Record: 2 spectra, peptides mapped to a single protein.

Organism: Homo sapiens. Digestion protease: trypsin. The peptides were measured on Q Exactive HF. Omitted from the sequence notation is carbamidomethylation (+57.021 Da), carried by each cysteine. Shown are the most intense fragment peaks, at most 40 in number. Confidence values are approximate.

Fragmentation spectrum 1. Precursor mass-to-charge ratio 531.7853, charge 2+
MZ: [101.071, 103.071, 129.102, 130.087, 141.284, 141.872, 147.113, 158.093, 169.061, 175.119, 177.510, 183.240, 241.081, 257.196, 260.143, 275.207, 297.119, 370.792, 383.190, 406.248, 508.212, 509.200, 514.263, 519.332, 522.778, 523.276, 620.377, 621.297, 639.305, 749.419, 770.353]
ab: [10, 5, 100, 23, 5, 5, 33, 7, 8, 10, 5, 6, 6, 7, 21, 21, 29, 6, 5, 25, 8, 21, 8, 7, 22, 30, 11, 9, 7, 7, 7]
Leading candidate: QGQETIMKK
ID confidence: 0.99
Marked peaks: 129.102 [y1-H2O] | 147.113 [y1] | 523.276 [parent-NH3++] | 297.119 [b3-NH3] | 406.248 [y3] | 130.087 [y1-NH3] | 522.778 [parent-H2O++] | 260.143 [int MK] | 275.207 [y2] | 620.377 [y5] | 101.071 [a1] | 169.061 [b2-NH3] | 749.419 [y6] | 519.332 [y4] | 257.196 [y2-H2O] | 770.353 [b7-H2O] | 158.093 [a2] | 639.305 [b6-H2O]

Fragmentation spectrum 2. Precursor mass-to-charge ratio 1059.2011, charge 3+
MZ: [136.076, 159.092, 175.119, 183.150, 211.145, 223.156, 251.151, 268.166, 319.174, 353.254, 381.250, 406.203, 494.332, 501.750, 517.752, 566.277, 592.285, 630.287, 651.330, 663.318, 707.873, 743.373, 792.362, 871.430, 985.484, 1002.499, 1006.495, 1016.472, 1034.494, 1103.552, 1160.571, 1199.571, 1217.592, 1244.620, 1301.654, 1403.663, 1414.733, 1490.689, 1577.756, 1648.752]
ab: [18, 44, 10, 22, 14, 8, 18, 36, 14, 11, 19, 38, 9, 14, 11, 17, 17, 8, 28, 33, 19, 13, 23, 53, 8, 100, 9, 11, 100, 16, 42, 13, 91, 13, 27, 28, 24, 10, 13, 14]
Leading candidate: HLYDTLQYPIGLIASSWGGTPIEAWSSGR
ID confidence: 0.99
Marked peaks: 1002.499 [y9] | 1034.494 [b8] | 1217.592 [y12] | 871.430 [b7] | 159.092 [imm W] | 1160.571 [y11] | 406.203 [y4] | 268.166 [int PIG] | 663.318 [y6] | 1403.663 [y13] | 651.330 [b11++] | 1301.654 [b11] | 1414.733 [b12] | 792.362 [y7] | 183.150 [int PI-CO] | 381.250 [int PIGL] | 707.873 [b12++] | 251.151 [b2] | 136.076 [imm Y] | 592.285 [y5] | 566.277 [b9++] | 1103.552 [y10] | 211.145 [int PI] | 1648.752 [y16] | 319.174 [y3] | 501.750 [y9++] | 1577.756 [y15] | 1244.620 [b10] | 743.373 [b6] | 1199.571 [y12-H2O] | 1016.472 [b8-H2O] | 517.752 [b8++] | 1490.689 [y14] | 175.119 [y1] | 1006.495 [a8] | 494.332 [int PIGLI] | 223.156 [a2] | 630.287 [b5] | 985.484 [y9-NH3]

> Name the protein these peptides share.
Sialate O-acetylesterase (SIAE, Q9HAT2).

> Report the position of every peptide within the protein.
QGQETIMKK (63-71), HLYDTLQYPIGLIASSWGGTPIEAWSSGR (202-230).

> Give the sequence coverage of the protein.
7% of the sequence (38 out of 523 residues).